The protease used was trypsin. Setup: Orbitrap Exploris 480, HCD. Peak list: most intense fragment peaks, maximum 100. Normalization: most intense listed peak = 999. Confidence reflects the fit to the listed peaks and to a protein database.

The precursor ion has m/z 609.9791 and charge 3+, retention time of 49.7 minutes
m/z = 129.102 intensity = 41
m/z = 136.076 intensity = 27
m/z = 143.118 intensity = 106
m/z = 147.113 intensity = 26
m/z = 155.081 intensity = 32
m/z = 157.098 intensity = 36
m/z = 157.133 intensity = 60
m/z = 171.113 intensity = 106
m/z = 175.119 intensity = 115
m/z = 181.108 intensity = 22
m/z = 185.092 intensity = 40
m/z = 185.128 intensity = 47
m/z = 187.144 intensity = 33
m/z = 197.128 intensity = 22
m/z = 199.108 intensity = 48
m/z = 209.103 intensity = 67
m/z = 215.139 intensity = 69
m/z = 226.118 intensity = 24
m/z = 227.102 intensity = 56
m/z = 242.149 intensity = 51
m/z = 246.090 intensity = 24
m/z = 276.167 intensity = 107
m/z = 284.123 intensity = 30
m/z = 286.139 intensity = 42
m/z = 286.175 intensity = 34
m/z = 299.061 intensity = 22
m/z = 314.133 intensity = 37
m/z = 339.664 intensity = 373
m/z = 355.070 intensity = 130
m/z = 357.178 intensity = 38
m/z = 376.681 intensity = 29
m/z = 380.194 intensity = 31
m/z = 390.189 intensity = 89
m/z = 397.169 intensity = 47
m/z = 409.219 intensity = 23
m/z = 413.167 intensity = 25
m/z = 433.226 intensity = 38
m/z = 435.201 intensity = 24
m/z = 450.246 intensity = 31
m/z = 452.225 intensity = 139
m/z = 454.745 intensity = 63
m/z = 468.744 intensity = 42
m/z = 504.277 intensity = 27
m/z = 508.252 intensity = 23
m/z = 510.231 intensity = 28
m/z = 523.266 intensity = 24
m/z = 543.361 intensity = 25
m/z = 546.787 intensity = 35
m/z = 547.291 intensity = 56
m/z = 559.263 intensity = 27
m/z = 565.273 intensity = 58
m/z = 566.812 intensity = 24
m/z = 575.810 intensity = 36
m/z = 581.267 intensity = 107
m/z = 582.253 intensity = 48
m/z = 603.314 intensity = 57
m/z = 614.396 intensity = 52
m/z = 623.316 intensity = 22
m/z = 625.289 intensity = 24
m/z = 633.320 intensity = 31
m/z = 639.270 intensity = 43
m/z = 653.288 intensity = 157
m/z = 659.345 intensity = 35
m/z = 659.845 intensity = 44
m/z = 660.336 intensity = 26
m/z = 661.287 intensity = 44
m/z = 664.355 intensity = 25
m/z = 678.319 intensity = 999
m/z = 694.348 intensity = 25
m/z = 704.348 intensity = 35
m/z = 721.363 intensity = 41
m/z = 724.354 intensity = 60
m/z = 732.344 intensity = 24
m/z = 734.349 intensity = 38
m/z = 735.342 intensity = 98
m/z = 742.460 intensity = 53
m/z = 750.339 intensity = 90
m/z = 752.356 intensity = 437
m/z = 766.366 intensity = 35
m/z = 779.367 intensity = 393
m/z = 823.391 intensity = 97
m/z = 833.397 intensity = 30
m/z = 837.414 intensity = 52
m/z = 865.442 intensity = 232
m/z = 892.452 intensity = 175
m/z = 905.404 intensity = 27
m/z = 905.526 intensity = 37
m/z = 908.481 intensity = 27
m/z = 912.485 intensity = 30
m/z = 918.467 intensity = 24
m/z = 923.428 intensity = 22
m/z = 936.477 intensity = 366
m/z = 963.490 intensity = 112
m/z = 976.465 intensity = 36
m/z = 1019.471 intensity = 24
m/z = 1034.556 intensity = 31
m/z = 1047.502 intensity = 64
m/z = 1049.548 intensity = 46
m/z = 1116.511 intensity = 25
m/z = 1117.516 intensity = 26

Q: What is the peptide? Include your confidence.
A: IEHSDAVLAITPEYNR
Estimated confidence: confident, 99%

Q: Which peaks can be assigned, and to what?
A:
Y immonium: 136.076
internal AV-CO: 143.118
internal LA-CO: 157.133
internal AV: 171.113
y1: 175.119
internal LA: 185.128
internal TP: 199.108
a2: 215.139
internal PE: 227.102
internal DAV: 286.139
internal AIT: 286.175
y5^2: 339.664
b7^2: 376.681
b3: 380.194
y6^2: 390.189
b8^2: 433.226
y3-NH3: 435.201
y3: 452.225
b9^2: 468.744
b11^2: 575.810
y4: 581.267
b5: 582.253
a6: 625.289
b6: 653.288
y5-NH3: 661.287
y5: 678.319
b7-H2O: 734.349
b7: 752.356
y6: 779.367
b8: 865.442
y7: 892.452
a9: 908.481
b9-H2O: 918.467
b9: 936.477
y8: 963.490
Another precursor seems to contribute: HAVAELDKLDPQPGEEAELDTR (4+, m/z 609.05): b2 209.103, y2 276.167, y4 504.277, b5 508.252, y5 633.320, y7 833.397, y10 1116.511